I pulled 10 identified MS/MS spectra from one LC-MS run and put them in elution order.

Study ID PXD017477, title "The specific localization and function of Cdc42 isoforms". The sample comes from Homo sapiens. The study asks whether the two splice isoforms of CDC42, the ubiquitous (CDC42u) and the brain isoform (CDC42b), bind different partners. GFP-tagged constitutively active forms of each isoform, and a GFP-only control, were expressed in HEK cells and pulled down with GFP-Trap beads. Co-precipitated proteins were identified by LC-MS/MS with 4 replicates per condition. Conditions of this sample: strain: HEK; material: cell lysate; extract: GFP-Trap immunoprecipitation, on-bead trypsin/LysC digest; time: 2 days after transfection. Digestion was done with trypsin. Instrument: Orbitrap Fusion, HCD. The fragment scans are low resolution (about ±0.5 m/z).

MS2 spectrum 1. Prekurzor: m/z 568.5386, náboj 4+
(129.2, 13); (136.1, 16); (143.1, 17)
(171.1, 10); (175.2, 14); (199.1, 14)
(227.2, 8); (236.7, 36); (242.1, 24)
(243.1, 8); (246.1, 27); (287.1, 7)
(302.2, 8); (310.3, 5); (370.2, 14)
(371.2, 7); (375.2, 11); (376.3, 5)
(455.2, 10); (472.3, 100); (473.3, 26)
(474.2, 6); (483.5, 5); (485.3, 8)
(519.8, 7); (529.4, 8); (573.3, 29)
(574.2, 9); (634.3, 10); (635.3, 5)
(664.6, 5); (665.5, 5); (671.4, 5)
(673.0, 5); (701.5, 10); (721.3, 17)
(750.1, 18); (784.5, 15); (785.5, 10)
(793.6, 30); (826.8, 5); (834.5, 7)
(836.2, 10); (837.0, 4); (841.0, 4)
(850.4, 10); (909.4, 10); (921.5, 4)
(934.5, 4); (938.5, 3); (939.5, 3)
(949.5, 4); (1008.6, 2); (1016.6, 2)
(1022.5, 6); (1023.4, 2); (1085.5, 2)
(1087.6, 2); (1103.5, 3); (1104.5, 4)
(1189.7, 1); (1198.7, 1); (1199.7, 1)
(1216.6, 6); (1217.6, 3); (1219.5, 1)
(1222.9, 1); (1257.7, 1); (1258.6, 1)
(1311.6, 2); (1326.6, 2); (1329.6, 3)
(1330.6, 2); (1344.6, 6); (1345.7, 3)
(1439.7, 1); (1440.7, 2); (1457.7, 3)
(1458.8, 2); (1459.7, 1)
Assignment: IQQIEKDRGEWDSLTPEAR
Match confidence: near certain
Assignments: [(472.3, "y4"), (236.7, "y4 2+"), (793.6, "b13 2+"), (573.3, "y5"), (246.1, "y2"), (473.3, "y4 isotope"), (242.1, "b2"), (750.1, "b12 2+"), (784.5, "b13-H2O 2+"), (370.2, "b3"), (175.2, "y1"), (375.2, "y3"), (850.4, "b14 2+"), (455.2, "y4-NH3 or a4"), (574.2, "y5 isotope"), (287.1, "y5 2+"), (841.0, "b14-H2O 2+")]

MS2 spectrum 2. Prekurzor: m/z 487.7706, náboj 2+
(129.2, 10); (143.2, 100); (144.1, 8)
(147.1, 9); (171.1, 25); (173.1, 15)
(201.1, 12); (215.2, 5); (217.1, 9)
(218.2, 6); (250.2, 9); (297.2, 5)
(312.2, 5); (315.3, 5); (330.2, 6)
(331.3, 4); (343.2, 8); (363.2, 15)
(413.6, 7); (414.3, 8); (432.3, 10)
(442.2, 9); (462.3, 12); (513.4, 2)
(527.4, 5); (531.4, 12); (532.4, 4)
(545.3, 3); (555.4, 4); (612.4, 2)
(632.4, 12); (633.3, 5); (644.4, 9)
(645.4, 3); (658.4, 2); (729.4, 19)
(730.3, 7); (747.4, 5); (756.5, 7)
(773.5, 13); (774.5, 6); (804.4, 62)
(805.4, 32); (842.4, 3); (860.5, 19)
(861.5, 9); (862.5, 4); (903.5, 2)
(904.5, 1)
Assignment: AVGDGIVLCK
Match confidence: very likely
Assignments: [(143.2, "a2"), (804.4, "y8"), (805.4, "y8 isotope"), (171.1, "b2"), (729.4, "y7-H2O"), (363.2, "y3"), (632.4, "y6"), (462.3, "y4"), (129.2, "y1-H2O"), (147.1, "y1"), (250.2, "y2"), (343.2, "b4"), (633.3, "y6 isotope"), (747.4, "y7"), (315.3, "a4"), (513.4, "b6"), (903.5, "y9"), (612.4, "b7"), (904.5, "y9 isotope")]

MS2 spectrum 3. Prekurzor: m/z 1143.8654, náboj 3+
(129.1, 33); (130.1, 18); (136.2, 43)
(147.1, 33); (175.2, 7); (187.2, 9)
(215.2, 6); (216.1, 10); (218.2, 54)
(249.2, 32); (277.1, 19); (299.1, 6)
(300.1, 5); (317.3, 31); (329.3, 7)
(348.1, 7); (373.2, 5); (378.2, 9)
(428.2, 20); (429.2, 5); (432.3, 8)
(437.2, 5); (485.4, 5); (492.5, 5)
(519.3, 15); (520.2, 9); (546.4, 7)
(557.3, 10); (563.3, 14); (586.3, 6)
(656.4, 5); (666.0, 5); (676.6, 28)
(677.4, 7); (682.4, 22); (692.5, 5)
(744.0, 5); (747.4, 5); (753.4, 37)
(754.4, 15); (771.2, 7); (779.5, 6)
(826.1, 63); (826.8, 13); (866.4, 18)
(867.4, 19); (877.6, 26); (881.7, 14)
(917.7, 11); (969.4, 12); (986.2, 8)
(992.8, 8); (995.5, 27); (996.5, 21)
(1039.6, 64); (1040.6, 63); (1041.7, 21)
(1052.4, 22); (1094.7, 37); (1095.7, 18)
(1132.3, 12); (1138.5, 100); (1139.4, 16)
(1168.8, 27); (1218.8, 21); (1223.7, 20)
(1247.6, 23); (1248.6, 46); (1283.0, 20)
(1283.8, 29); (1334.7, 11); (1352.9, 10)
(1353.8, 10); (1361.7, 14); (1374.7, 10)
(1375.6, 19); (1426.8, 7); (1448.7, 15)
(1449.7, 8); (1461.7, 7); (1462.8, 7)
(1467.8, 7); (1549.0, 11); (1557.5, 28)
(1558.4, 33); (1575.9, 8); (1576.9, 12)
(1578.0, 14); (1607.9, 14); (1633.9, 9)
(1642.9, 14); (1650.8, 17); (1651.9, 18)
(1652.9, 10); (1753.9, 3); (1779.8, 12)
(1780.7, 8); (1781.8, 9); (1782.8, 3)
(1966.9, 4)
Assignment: YLTNAYSRDEFTNTCPSDKEVEIAYSDVAK
Match confidence: very likely
Assignments: [(1039.6, "b18 2+"), (826.1, "y15 2+"), (218.2, "y2"), (136.2, "imm Y"), (753.4, "y7"), (1094.7, "y10"), (129.1, "y1-H2O"), (147.1, "y1"), (249.2, "a2"), (317.3, "y3"), (676.6, "y12 2+"), (1557.5, "b27 2+"), (1168.8, "b20 2+"), (995.5, "y9"), (877.6, "y16 2+"), (682.4, "y6"), (996.5, "y9 isotope"), (1223.7, "y11"), (1283.0, "b22 2+"), (277.1, "b2"), (866.4, "y8"), (1095.7, "y10 isotope"), (1651.9, "y15 isotope"), (1650.8, "y15"), (519.3, "y5"), (1448.7, "y13-H2O"), (754.4, "y7 isotope"), (563.3, "b5"), (969.4, "b8"), (1779.8, "b15"), (1334.7, "y12-NH3"), (1352.9, "y24 2+"), (1374.7, "b24 2+"), (378.2, "b3"), (432.3, "y4"), (1575.9, "b13"), (1449.7, "y13-H2O isotope"), (1780.7, "b15 isotope"), (1462.8, "b12 isotope"), (1461.7, "b12"), (546.4, "b5-NH3"), (485.4, "b8 2+"), (492.5, "b4"), (1753.9, "y16")]

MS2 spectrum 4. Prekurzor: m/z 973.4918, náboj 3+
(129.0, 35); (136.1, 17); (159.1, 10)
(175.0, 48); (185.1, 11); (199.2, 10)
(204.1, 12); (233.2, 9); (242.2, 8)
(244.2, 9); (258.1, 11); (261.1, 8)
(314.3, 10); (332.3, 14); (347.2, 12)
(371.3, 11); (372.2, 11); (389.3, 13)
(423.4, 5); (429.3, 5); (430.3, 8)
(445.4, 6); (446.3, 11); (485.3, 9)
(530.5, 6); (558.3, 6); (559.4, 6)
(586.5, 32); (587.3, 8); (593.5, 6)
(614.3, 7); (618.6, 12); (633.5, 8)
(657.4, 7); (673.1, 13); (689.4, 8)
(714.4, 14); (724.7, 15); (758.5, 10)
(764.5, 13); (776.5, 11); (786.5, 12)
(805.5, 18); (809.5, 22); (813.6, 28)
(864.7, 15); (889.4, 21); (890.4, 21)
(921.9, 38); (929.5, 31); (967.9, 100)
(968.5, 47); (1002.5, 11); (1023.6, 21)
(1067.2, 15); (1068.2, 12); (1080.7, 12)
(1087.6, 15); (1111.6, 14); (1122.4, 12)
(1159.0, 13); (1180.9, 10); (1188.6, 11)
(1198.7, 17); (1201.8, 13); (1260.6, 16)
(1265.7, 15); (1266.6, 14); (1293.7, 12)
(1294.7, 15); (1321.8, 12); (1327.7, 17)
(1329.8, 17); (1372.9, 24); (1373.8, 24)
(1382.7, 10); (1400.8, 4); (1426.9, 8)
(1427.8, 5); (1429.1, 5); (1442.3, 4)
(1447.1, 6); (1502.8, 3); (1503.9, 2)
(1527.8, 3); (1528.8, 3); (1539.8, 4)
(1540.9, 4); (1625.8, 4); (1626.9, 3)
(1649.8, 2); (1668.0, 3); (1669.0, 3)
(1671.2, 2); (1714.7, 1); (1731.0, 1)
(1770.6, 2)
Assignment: KFIQENIFGICPHMTEDNKDLIQGK
Match confidence: very likely
Assignments: [(967.9, "p-H2O 3+"), (921.9, "y16 2+"), (129.0, "y1-H2O"), (813.6, "y14 2+"), (1023.6, "y18 2+"), (1260.6, "y11"), (864.7, "y15 2+"), (1265.7, "y22 2+"), (332.3, "y3"), (389.3, "b3"), (764.5, "b13 2+"), (1201.8, "y21 2+"), (204.1, "y2"), (1293.7, "b11"), (258.1, "b2-H2O"), (1002.5, "b17 2+ or b8-H2O"), (372.2, "b3-NH3"), (371.3, "b3-H2O"), (1180.9, "b20 2+"), (758.5, "y20 3+"), (314.3, "y3-H2O"), (558.3, "y5"), (445.4, "y4"), (1625.8, "y14"), (1527.8, "b13"), (1626.9, "y14 isotope")]

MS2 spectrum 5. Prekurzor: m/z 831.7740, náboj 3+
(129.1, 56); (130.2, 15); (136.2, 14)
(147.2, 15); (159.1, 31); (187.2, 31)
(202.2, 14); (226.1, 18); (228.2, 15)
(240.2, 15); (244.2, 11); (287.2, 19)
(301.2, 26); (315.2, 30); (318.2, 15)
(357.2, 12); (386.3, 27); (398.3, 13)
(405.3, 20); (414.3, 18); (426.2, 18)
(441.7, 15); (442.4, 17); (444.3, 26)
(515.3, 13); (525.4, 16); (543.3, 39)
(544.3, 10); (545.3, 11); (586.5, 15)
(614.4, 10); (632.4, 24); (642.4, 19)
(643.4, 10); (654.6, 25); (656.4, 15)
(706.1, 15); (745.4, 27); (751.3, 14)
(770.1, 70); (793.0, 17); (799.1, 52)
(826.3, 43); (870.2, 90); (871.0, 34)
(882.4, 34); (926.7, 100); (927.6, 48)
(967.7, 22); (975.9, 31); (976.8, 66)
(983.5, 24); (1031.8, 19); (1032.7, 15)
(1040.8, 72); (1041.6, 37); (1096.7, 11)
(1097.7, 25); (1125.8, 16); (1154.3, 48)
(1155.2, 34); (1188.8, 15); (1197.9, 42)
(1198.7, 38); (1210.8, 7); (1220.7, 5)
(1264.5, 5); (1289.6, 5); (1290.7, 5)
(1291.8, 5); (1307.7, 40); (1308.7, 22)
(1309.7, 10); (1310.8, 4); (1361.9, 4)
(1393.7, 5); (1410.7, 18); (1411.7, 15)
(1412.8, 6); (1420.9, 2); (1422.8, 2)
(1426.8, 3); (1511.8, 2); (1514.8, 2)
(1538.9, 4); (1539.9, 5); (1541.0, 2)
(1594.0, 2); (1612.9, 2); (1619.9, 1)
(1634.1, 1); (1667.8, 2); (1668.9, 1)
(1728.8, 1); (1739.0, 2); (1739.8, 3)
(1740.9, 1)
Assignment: VSGGLEVLAEKCPNLTHLNLSGNK
Match confidence: very likely
Assignments: [(926.7, "y17 2+"), (870.2, "y16 2+"), (1040.8, "y19 2+"), (770.1, "y14 2+"), (129.1, "y1-H2O"), (799.1, "y23 3+"), (1154.3, "y22 2+"), (1197.9, "y23 2+"), (1307.7, "y12"), (543.3, "b6"), (882.4, "y8"), (975.9, "y18 2+"), (159.1, "a2"), (187.2, "b2"), (745.4, "y7"), (301.2, "b4"), (654.6, "y12 2+"), (983.5, "y9"), (632.4, "y6"), (1308.7, "y12 isotope"), (405.3, "y4"), (642.4, "b7 or b13 2+"), (1031.8, "y19-H2O 2+"), (226.1, "b3-H2O"), (414.3, "b5"), (1410.7, "y13"), (525.4, "b6-H2O"), (1125.8, "y21 2+"), (147.2, "y1"), (441.7, "y8 2+"), (1188.8, "y23-H2O 2+"), (1411.7, "y13 isotope"), (318.2, "y3"), (706.1, "y13 2+"), (515.3, "a6"), (1096.7, "y10"), (244.2, "b3"), (544.3, "b6 isotope"), (614.4, "a7 or y6-H2O"), (1210.8, "y11"), (1393.7, "y13-NH3"), (1290.7, "y12-NH3"), (1289.6, "y12-H2O"), (1539.9, "y14 isotope"), (1291.8, "y12-NH3 isotope"), (1538.9, "y14"), (1739.8, "y16 isotope"), (1739.0, "y16"), (1667.8, "y15"), (1594.0, "b16-H2O"), (1668.9, "y15 isotope")]

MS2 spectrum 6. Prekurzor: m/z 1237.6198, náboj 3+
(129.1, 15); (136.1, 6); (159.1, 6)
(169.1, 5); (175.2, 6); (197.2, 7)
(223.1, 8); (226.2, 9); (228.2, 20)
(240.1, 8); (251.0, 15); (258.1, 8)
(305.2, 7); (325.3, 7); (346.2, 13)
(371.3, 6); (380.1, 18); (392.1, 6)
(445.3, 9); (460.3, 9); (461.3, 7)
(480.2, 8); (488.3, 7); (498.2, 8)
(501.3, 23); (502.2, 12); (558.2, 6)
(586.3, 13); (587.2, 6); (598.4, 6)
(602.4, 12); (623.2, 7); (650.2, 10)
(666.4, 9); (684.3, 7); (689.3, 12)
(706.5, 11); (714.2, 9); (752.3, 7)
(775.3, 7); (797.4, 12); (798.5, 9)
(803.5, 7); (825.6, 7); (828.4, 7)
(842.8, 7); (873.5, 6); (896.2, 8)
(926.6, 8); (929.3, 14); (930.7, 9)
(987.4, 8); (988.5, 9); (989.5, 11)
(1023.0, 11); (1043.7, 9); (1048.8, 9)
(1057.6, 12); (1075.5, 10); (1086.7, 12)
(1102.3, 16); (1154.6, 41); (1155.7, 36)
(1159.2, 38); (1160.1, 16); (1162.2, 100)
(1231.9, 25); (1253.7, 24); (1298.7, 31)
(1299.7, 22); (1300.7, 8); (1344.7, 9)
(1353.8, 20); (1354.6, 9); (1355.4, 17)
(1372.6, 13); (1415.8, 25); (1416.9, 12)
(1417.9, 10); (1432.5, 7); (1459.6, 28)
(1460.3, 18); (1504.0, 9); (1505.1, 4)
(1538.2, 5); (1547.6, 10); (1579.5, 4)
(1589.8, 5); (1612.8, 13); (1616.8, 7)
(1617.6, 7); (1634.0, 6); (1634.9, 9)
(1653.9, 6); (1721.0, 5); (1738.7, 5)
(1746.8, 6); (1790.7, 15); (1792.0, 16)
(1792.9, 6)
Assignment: INPYMSSPCHIEMILTEKEQIVPKPEEEVAQK
Match confidence: very likely
Assignments: [(1162.2, "y30 3+"), (1154.6, "y10"), (1155.7, "y10 isotope"), (1459.6, "y25 2+"), (1231.9, "p-H2O 3+"), (1253.7, "y11"), (228.2, "b2"), (129.1, "y1-H2O"), (929.3, "y8"), (1612.8, "y28 2+"), (1372.6, "b12"), (346.2, "y3"), (1057.6, "y9"), (689.3, "b6-NH3"), (602.4, "b5-NH3"), (706.5, "b6"), (1075.5, "y28 3+"), (1344.7, "a12"), (445.3, "y4"), (460.3, "a4"), (258.1, "y2-NH3"), (223.1, "y4 2+"), (488.3, "b4"), (775.3, "b7-H2O"), (325.3, "b3"), (1616.8, "b14"), (752.3, "b13 2+"), (136.1, "imm Y"), (1634.0, "b28 2+")]

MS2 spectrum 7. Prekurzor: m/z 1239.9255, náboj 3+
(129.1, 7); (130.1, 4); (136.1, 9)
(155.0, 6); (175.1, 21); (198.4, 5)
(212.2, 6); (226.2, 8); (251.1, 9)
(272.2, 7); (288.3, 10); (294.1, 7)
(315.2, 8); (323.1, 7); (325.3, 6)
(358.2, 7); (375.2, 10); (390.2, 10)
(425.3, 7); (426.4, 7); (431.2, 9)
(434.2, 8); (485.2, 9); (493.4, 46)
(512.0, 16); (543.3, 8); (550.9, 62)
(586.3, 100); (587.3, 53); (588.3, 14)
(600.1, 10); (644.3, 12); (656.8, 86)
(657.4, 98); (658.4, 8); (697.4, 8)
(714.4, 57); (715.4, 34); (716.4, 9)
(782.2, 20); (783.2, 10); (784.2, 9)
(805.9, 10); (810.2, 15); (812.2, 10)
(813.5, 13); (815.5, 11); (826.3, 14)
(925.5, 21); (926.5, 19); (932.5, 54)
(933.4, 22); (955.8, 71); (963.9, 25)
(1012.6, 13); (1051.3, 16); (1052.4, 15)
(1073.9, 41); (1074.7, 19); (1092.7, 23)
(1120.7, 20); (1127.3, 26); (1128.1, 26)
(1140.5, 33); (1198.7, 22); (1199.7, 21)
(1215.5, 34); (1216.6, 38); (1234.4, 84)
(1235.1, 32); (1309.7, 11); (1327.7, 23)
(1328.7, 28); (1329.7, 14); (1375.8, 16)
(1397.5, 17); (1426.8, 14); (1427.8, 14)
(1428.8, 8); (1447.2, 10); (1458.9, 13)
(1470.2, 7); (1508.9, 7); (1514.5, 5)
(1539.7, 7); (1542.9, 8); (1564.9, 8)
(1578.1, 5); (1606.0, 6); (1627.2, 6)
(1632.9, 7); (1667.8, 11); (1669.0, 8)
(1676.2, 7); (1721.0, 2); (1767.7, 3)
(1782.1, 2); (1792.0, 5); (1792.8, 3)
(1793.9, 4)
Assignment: ALDRLQEVPHEGPMCDLLWSDPDDRGGWGISPR
Match confidence: very likely
Assignments: [(656.8, "y12 2+"), (550.9, "y10 2+"), (714.4, "y13 2+"), (493.4, "y9 2+"), (1216.6, "y32 3+"), (1215.5, "y11"), (1140.5, "y30 3+"), (1328.7, "b12-NH3"), (963.9, "y17 2+ or b25 3+"), (1327.7, "b12-H2O"), (175.1, "y1"), (925.5, "b8"), (1120.7, "b30 3+"), (1397.5, "y25 2+"), (512.0, "b9 2+"), (1329.7, "b12-NH3 isotope"), (826.3, "b7"), (1012.6, "y18-H2O 2+"), (1309.7, "b23 2+"), (697.4, "b6"), (358.2, "y6 2+"), (1792.0, "b16"), (1792.8, "b16 isotope"), (1767.7, "y31 2+")]

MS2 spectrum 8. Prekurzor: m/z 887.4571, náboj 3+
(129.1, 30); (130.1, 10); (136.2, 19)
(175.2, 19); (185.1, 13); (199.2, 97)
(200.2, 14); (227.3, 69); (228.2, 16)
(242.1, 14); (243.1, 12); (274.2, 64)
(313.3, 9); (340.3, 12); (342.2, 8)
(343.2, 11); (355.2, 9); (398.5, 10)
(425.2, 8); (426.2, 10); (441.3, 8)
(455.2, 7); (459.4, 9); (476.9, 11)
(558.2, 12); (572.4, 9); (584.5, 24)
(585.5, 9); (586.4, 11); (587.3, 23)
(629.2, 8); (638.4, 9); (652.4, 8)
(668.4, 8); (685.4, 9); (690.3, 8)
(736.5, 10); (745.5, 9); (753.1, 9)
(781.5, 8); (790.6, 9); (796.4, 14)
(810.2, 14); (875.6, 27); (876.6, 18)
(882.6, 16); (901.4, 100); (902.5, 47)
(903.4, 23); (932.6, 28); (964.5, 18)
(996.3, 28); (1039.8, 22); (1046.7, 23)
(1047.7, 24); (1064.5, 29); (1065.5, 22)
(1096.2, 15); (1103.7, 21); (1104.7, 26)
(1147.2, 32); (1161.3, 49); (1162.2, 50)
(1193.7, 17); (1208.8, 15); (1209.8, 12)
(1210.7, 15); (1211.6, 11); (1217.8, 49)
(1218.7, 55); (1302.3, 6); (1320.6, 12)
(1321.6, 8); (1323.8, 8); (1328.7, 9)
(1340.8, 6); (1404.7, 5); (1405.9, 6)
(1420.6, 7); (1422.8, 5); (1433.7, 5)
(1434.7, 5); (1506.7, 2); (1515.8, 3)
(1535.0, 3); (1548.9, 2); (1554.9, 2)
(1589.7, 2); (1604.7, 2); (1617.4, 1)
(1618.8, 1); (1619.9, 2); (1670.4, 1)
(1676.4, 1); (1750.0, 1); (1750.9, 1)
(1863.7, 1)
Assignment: LLLDNTQIMNALQKYPNCPTDVR
Match confidence: very likely
Assignments: [(901.4, "y8"), (199.2, "a2"), (227.3, "b2"), (274.2, "y2"), (1161.3, "y20 2+"), (1217.8, "y21 2+"), (902.5, "y8 isotope"), (1064.5, "y9"), (996.3, "y17 2+"), (875.6, "y15 2+"), (1046.7, "y18 2+"), (587.3, "y5"), (1065.5, "y9 isotope"), (1103.7, "y19 2+"), (136.2, "imm Y"), (175.2, "y1"), (1208.8, "y21-H2O 2+"), (1210.7, "b11-NH3"), (810.2, "y14 2+"), (1320.6, "y11"), (340.3, "b3"), (1211.6, "b11-NH3 isotope"), (753.1, "y13 2+"), (781.5, "b7-NH3"), (441.3, "y11 3+"), (690.3, "y6"), (1323.8, "b12-NH3"), (1321.6, "y11 isotope"), (455.2, "b4"), (1340.8, "b12"), (1434.7, "y12 isotope"), (1433.7, "y12"), (1619.9, "y14 isotope"), (1750.9, "y15 isotope"), (1618.8, "y14"), (1750.0, "y15")]

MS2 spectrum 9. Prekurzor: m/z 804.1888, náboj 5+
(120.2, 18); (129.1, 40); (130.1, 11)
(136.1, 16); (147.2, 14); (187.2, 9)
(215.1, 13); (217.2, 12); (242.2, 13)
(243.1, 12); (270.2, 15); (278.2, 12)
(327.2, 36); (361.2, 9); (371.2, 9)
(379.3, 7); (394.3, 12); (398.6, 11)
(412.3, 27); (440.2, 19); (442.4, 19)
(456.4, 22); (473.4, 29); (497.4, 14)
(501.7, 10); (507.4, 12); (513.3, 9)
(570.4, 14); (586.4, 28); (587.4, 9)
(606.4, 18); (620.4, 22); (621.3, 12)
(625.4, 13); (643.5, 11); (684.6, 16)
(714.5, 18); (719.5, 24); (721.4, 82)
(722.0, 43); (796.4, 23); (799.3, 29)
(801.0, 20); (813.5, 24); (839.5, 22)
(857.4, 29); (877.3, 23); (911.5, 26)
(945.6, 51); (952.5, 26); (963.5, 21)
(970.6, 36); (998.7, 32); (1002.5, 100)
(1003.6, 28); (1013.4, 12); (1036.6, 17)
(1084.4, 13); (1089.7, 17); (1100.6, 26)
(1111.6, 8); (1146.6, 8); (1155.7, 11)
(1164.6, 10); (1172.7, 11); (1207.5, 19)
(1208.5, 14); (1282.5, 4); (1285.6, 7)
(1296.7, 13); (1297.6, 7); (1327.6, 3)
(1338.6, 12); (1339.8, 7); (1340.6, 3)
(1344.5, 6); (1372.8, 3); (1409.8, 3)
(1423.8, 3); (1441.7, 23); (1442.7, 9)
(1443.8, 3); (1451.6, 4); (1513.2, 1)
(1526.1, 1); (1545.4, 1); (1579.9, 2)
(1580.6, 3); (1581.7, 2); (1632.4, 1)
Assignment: FDLHSSSHIDTLLEREDVTLKELMDEEDVLQECK
Match confidence: very likely
Assignments: [(1002.5, "y17-H2O 2+"), (945.6, "y8-H2O"), (129.1, "y1-H2O"), (998.7, "b17 2+ or y25 3+"), (1100.6, "b28 3+"), (911.5, "b8"), (719.5, "y6"), (813.5, "b21 3+"), (456.4, "b8 2+"), (620.4, "y5"), (963.5, "y8"), (801.0, "p-H2O 5+"), (1207.5, "y10"), (120.2, "imm F"), (1089.7, "b19-H2O 2+"), (1036.6, "y26 3+"), (147.2, "y1"), (570.4, "b10 2+"), (1208.5, "y10 isotope"), (507.4, "y4"), (1338.6, "y11"), (513.3, "b4"), (361.2, "y3-H2O"), (1111.6, "a10"), (379.3, "y3"), (1451.6, "y12"), (1580.6, "y13"), (1581.7, "y13 isotope")]

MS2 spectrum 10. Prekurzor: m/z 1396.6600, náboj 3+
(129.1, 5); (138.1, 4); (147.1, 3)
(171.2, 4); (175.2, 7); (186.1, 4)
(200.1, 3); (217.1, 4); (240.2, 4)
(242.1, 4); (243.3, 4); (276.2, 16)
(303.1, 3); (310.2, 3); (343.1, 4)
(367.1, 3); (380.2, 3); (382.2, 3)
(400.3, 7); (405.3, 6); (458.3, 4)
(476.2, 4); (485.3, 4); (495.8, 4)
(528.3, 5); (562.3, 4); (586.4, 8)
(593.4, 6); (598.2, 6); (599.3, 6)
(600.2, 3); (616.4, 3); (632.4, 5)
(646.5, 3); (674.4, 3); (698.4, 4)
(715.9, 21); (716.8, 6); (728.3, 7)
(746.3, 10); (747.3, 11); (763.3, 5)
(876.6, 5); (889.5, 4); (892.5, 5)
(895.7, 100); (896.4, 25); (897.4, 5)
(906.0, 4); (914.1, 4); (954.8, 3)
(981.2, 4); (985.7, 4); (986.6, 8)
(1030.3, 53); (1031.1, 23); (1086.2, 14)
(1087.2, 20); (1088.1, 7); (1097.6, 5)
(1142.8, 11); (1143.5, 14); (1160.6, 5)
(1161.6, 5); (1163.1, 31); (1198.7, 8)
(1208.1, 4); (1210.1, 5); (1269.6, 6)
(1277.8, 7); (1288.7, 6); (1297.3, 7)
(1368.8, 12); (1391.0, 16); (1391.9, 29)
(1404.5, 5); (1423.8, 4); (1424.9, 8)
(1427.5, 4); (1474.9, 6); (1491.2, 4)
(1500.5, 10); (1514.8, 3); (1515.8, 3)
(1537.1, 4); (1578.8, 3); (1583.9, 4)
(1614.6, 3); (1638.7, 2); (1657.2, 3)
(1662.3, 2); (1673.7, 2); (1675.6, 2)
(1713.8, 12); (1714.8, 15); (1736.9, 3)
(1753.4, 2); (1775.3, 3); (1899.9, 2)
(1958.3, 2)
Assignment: SNTGGQAFPQCVFDHWQILPGDPFDNSSRPSQVVAETR
Match confidence: very likely
Assignments: [(895.7, "y16 2+"), (1030.3, "y19 2+"), (715.9, "y13 2+"), (276.2, "y2"), (1391.0, "p-H2O 3+"), (1086.2, "y20 2+"), (1143.5, "y21 2+"), (1713.8, "y30 2+"), (1368.8, "y24 2+"), (1142.8, "y10 or b21 2+"), (746.3, "b8-NH3"), (986.6, "y9"), (400.3, "b5-NH3"), (175.2, "y1"), (598.2, "b7-H2O"), (405.3, "y3"), (763.3, "b8"), (528.3, "b6-NH3"), (889.5, "y8"), (476.2, "y4"), (458.3, "y4-H2O"), (616.4, "b7"), (303.1, "b3"), (674.4, "y6")]